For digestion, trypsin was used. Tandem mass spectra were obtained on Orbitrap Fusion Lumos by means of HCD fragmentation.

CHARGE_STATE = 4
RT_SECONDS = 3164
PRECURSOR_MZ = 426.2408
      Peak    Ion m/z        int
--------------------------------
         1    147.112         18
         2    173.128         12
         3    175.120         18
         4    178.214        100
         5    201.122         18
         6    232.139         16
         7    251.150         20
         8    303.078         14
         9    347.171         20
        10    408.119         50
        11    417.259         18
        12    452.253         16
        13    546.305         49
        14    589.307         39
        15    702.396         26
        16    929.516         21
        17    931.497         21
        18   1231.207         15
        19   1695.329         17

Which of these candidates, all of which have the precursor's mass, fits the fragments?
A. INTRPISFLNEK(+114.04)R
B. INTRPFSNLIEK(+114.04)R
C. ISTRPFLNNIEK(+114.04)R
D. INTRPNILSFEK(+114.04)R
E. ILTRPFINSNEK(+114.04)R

Option C. Matched b and y ion counts: 4 for A, 3 for B, 6 for C, 3 for D and 3 for E.

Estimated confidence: 99%
Matched peaks: a2 = 173.128; y1 = 175.120; b2 = 201.122; y2 = 417.259; y3 = 546.305; b6 = 702.396; b8 = 929.516